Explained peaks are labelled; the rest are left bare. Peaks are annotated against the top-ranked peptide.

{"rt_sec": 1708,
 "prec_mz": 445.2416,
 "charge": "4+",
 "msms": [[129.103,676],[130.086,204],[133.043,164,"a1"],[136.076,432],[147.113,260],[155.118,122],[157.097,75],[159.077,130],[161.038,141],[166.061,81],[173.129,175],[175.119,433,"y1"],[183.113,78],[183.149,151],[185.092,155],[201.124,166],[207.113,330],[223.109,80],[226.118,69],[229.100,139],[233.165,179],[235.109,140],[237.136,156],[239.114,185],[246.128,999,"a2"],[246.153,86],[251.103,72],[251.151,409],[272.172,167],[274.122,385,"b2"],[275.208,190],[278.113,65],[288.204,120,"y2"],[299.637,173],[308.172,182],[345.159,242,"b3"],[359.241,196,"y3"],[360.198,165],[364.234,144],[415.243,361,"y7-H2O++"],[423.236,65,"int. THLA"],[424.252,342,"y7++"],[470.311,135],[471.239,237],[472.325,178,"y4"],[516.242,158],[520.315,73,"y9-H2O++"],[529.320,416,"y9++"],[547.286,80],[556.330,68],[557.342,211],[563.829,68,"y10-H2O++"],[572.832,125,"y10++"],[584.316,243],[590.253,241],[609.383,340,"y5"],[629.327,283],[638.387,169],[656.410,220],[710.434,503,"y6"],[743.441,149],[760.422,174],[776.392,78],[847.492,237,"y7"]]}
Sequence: C[Carbamidomethyl]IASTTSPLHTHLALR 0.99
Calculated monoisotopic mass: 1776.9305 Da; Error: +3.8 ppm; Explained intensity: 39%; Bond coverage: 11 of 15; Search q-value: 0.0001; Source protein: Prostaglandin F2 receptor negative regulator (Ptgfrn, Q9WV91); Species: Mus musculus; Neutral mass: 1776.937 Da; Residues whose order the peaks leave open: C1-I2, S4-T6, P8-L9

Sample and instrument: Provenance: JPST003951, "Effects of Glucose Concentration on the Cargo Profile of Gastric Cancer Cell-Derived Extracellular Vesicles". Species sampled: Mus musculus. Conditions of this sample: strain: GAN-KP gastric cancer cells; material: extracellular vesicles from conditioned medium. Digestion was done with trypsin. The peptides were measured on Q Exactive.